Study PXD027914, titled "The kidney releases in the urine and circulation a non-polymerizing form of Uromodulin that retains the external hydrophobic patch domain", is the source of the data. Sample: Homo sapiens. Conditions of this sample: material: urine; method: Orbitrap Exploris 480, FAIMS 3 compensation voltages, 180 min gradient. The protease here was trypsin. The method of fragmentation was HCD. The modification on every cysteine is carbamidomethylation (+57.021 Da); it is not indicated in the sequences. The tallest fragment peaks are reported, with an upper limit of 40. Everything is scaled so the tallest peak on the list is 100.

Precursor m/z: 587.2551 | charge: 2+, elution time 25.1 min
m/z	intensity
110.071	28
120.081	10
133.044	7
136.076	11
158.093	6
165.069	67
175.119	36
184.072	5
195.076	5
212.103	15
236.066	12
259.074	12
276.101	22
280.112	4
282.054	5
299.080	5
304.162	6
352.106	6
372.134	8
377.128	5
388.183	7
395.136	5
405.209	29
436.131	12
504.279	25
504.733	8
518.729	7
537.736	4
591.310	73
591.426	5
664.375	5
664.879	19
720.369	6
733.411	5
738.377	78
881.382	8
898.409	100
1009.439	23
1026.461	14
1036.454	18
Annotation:
- F immonium, 120.081
- C(cam) immonium, 133.044
- y1-NH3, 158.093
- y1, 175.119
- b2-CH4SO, 212.103
- b2-NH3, 259.074
- b2, 276.101
- y2, 304.162
- b3-CH4SO, 372.134
- internal CFS-H2O, 377.128
- y3-NH3, 388.183
- internal CFS, 395.136
- y3, 405.209
- b3, 436.131
- y4, 504.279
- y8-H2O(2+), 504.733
- y5, 591.310
- y6-H2O, 720.369
- y6, 738.377
- y7-NH3, 881.382
- y7, 898.409
- y8-NH3, 1009.439
- y8, 1026.461
Ranking: {"M(+15.99)QCFSVTER": 0.99}
Modifications: oxidation on M1
Elemental formula: C47H76N14O17S2
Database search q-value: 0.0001
Protein: Growth arrest-specific protein 6 (GAS6, Q14393)
Protein positions: 468-476
Neutral mass: 1172.496 Da